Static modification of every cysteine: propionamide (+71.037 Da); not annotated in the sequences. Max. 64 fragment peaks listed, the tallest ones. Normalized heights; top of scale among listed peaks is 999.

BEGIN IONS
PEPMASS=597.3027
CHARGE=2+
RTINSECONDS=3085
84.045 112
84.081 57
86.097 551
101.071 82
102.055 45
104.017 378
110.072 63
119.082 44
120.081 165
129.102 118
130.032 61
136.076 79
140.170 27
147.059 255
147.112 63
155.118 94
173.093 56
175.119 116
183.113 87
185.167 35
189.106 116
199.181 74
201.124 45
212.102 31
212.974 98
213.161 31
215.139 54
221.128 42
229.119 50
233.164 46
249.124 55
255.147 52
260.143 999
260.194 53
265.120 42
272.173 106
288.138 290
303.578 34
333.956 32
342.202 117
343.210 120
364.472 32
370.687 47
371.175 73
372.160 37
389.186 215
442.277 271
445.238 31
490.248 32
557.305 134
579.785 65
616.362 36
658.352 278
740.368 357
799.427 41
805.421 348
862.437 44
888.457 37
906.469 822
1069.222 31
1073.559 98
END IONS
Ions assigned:
- y1, 175.119
- y2, 272.173
- y3, 343.210
- y4, 442.277
- y5, 557.305
- y6, 658.352
- y7, 805.421
- y8, 906.469
- b2, 288.138
- b3, 389.186
- y2-NH3, 255.147
- y8-H2O, 888.457
- b3-H2O, 371.175
- a1, 147.059
- a2, 260.143
- LT internal, 215.139
- TF-CO internal, 221.128
- TF internal, 249.124
- imm L/I, 86.097
- imm F, 120.081
Top hit: CLTFTDVAPR (confidence 99%)
Theoretical neutral mass: 1192.5910 Da | Precursor error: -0.2 ppm | Matched intensity: 62% | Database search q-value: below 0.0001 | Protein match: Amine oxidase (AOC1, Q3MHQ1) | Protein's organism: Bos taurus | Observed mass: 1192.591 Da

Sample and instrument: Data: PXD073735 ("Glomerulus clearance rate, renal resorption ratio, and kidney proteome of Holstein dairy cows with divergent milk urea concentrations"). Sample origin: Bos taurus. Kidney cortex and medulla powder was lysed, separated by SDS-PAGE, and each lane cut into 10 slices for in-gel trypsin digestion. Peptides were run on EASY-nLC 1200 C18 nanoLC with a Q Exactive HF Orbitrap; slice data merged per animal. Sample details: strain: German Holstein; material: kidney cortex and medulla; medium: total mixed ration, 15% crude protein. Proteins were cut into peptides with trypsin. The instrument in this experiment was Q Exactive HF.